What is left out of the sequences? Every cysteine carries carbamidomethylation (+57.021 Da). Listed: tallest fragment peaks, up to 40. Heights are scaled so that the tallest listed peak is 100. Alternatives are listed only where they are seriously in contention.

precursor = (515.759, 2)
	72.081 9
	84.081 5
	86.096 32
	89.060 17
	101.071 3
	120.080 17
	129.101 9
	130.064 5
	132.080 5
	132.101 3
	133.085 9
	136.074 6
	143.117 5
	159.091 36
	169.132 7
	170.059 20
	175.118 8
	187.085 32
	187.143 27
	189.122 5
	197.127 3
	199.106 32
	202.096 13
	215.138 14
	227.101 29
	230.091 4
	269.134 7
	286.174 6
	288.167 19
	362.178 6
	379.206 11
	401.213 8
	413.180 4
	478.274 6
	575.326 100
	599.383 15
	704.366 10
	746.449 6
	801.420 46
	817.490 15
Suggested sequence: (+43.01)-WPEPVFGR (99%)
Calculated monoisotopic mass: 1029.5032 Da
Precursor neutral mass: 1029.503 Da
Explained peaks:
ion	m/z
y5	575.326
y7	801.420
imm W	159.091
int(PE-CO)	199.106
int(PE)	227.101
y5(2+)	288.167
imm F	120.080
a1	202.096
y3	379.206
y6	704.366
imm V	72.081
y1	175.118
y7(2+)	401.213
int(PV-CO)	169.132
y3-NH3	362.178
y4	478.274
b1	230.091
int(PV)	197.127

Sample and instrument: Sample from Homo sapiens. Sample conditions: material: urine; method: MStern blot, Q Exactive, 75 min gradient, DDA. The protease used was trypsin. Fragmented by HCD.